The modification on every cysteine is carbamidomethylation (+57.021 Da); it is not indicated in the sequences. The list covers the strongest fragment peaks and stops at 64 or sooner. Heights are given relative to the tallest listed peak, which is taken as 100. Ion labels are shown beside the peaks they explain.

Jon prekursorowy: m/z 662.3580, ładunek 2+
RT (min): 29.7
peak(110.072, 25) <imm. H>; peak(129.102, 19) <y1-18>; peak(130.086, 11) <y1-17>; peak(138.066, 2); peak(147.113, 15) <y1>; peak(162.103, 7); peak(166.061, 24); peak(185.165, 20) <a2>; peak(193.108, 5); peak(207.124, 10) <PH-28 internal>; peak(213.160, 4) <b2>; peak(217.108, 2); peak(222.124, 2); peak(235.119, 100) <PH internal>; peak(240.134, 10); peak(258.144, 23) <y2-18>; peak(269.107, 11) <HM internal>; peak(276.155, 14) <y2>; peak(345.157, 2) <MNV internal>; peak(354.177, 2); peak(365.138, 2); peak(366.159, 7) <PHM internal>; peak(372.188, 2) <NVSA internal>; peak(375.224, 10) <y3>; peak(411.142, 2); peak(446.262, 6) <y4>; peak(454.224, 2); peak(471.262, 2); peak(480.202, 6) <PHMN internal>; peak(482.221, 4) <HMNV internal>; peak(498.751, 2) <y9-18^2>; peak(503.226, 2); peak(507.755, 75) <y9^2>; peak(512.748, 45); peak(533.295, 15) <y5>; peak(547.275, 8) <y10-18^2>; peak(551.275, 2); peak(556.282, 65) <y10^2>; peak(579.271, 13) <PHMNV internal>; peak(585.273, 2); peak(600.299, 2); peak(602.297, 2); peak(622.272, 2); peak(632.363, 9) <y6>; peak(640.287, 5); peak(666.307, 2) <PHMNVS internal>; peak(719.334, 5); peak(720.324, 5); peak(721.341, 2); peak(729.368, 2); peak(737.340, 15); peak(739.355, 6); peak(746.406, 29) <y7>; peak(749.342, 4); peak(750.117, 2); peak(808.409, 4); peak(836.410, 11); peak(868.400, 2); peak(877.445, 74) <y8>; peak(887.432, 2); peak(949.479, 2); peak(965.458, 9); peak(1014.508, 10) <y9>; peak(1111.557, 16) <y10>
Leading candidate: LVPHMNVSAVEK (high, 99%)
Modified residues: none | Monoisotopic mass: 1322.7017 Da | Matched intensity: 76% | Precursor neutral mass: 1322.701 Da

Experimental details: Organism of origin: Homo sapiens. Proteolysis: trypsin. Fragmentation used: HCD.